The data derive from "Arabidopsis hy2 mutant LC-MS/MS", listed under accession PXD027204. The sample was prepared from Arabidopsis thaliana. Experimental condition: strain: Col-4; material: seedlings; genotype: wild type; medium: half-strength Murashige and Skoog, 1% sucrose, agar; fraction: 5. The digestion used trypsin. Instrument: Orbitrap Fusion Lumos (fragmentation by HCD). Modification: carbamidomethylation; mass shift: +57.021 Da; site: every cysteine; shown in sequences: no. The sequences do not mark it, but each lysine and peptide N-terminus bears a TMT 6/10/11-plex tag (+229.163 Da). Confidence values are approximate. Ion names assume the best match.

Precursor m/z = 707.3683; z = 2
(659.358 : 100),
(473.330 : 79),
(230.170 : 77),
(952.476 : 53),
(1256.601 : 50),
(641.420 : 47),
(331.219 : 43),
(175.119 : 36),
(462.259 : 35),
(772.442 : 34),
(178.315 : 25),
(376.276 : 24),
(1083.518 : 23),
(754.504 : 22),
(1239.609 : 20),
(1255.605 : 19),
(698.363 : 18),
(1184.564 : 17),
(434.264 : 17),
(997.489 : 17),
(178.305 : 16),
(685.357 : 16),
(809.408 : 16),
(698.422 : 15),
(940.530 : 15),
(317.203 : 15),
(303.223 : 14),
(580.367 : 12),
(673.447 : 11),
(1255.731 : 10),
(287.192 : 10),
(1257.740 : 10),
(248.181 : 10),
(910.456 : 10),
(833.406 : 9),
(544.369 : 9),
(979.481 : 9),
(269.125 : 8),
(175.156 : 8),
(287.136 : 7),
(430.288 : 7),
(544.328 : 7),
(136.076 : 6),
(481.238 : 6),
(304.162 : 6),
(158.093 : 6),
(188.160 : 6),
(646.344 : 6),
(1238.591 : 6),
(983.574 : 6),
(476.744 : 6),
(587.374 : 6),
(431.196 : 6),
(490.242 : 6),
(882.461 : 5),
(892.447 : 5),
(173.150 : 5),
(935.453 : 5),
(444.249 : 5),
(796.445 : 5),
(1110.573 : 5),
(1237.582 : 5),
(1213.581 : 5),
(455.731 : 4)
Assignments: cleaved tag (230.170), y8 (952.476), b1 (331.219), y1 (175.119), b2 (462.259), y9 (1083.518), b9 (1239.609), precursor-H2O++ (698.363), a2 (434.264), b7 (997.489), b5 (809.408), a1 (303.223), b6 (910.456), b7-H2O (979.481), y2-NH3 (287.136), imm(Y) (136.076), y2 (304.162), y1-NH3 (158.093), b4 (646.344), y8++ (476.744), a6 (882.461), b6-H2O (892.447), y8-NH3 (935.453), b2-H2O (444.249), b8 (1110.573)
Proposed sequence: TMPSYTSLER - secure, 99%
Formula: C58[13C]4H101N14[15N]O20S
Monoisotopic mass: 1412.7173 Da
Explained intensity: 40%
Bonds covered: 8 of 9
Cleavage: one end was not made by the enzyme
Order not shown by the fragments: P3-S4